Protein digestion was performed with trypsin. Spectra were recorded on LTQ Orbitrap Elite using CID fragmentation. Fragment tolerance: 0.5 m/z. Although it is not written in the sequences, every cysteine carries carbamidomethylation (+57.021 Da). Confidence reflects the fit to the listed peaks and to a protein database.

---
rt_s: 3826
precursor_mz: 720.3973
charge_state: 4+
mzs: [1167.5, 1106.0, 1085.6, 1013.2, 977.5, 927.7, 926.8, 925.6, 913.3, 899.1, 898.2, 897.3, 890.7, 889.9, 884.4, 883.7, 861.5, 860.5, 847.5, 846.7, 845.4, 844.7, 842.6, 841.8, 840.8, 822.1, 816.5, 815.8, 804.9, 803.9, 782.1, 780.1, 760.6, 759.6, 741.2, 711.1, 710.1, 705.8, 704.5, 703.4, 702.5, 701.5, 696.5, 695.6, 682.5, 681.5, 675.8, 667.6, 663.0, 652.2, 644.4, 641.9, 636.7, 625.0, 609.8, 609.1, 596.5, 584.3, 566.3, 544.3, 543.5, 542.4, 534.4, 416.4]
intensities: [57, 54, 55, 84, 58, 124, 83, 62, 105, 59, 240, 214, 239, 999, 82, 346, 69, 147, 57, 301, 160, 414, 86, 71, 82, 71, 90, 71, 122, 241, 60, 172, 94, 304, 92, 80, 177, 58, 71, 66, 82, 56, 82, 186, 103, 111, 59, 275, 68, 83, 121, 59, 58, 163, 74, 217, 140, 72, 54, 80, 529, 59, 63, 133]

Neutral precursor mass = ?
2877.560 Da. Working: subtract the proton mass 1.00728 from the m/z, then multiply by 4.

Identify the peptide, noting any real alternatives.
VIEEAKALAEHGIVFGEPKTDIDKIR
Estimated confidence: 99%

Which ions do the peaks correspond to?
* 416.4 = y3
* 644.4 = y5
* 860.5 = y7
* 1085.6 = y9
* 543.5 = y9 2+
* 710.1 = y12 2+
* 844.7 = y15 2+
* 913.3 = y16 2+
* 977.5 = y17 2+
* 1013.2 = y18 2+
* 780.1 = y21 3+
* 846.7 = y23 3+
* 889.9 = y24 3+
* 542.4 = b5
* 925.6 = b9
* 596.5 = b11 2+
* 625.0 = b12 2+
* 681.5 = b13 2+
* 652.2 = y17 3+ or b6-H2O
* 759.6 = y6 or y13 2+
* 861.5 = y7 isotope

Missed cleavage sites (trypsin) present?
The chain stayed uncut after K6, K19 and K24, which makes 3.

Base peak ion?
The peak at m/z 889.9 comes from y24 3+, that is, the last 24 residues (EEAKALAEHGIVFGEPKTDIDKIR), charge 3+.

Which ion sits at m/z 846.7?
Identity of m/z 846.7: y23 3+ - the last 23 residues (EAKALAEHGIVFGEPKTDIDKIR), charge 3+.